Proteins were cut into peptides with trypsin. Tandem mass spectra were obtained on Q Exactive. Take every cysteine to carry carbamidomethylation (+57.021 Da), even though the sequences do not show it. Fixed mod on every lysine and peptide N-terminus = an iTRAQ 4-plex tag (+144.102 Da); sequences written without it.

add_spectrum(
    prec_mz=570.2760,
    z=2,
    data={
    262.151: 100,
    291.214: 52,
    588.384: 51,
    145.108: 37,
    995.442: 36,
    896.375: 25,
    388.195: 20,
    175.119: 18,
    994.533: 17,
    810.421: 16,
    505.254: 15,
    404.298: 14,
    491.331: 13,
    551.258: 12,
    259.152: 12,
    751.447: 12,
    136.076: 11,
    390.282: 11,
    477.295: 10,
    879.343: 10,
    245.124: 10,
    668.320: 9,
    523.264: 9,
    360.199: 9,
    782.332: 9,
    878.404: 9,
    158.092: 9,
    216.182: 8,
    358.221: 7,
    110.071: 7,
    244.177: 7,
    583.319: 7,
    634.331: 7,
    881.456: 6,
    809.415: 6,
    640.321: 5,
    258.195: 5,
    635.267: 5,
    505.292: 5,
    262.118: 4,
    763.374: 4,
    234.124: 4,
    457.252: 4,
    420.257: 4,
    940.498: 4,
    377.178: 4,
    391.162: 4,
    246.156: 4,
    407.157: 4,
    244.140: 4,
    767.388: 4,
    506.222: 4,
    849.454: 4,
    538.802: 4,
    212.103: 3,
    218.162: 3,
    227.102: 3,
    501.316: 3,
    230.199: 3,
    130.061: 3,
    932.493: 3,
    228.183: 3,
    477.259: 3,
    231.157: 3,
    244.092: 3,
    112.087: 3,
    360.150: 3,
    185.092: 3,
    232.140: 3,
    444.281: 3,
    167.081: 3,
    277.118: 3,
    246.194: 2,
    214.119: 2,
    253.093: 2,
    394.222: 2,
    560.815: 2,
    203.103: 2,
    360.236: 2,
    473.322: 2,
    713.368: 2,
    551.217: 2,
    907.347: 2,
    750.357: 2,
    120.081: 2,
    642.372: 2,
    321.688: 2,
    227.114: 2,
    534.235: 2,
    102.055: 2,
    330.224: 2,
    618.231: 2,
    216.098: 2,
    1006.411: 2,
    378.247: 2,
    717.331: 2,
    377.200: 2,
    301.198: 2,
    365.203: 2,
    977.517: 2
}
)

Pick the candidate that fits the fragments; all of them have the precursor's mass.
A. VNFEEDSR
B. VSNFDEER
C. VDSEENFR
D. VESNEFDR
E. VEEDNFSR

A - VNFEEDSR. Matches (b and y ions) = 13 for A, 3 for B, 3 for C, 3 for D and 6 for E.

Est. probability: 0.99
Annotated peaks: 102.055 imm(E), 112.087 imm(R-NH3), 120.081 imm(F), 145.108 whole tag, 158.092 y1-NH3, 175.119 y1, 216.182 a1, 244.140 y2-H2O, 244.177 b1, 245.124 y2-NH3, 262.151 y2, 330.224 a2, 358.221 b2, 360.150 y3-NH3, 377.178 y3, 391.162 NFE internal, 477.295 a3, 505.292 b3, 506.222 y4, 618.231 y5-NH3, 634.331 b4, 635.267 y5, 763.374 b5, 782.332 y6, 878.404 b6, 879.343 y7-NH3, 896.375 y7